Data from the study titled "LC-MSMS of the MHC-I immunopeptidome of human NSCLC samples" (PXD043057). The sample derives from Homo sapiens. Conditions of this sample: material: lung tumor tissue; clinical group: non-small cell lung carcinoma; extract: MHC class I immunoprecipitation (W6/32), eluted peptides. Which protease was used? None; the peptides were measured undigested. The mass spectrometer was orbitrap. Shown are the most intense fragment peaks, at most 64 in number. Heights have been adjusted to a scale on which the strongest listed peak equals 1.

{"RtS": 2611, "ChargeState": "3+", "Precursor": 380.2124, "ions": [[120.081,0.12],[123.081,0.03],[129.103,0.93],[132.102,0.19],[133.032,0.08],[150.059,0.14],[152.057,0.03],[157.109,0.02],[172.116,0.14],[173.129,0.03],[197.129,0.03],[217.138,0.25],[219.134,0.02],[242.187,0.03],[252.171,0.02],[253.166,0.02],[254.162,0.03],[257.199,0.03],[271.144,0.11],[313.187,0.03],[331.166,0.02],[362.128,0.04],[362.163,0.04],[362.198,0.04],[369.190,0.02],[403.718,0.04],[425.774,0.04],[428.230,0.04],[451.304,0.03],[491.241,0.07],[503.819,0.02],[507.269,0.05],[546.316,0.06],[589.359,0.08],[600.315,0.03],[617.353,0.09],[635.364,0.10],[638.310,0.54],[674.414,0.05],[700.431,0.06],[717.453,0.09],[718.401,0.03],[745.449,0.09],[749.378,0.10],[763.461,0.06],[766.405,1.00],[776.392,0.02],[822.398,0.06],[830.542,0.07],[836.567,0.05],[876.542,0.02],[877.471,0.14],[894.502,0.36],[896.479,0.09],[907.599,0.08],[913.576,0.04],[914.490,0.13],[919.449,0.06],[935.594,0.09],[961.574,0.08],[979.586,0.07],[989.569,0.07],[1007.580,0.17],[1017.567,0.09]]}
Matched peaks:
- y1 +M, 150.06
- y4 +RNA, 491.24
- y5 +F, 638.31
- y6 +K, 766.41
- y7 +K, 894.50
- y8 +L, 1007.58
- b8, 989.57
- y6-NH3, 749.38
- y7-NH3, 877.47
- a2, 217.14
- a8, 961.57
- internal LK, 242.19
- internal KK, 257.20
- internal KFRN, 546.32
- imm(F), 120.08
Suggested sequence: MLKKFRNAM
Chance of being right: 99%
PTMs: none
Calculated monoisotopic mass: 1137.6151 Da
Backbone bonds with an ion: 6 of 8
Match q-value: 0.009
Order taken from the database: R6-A8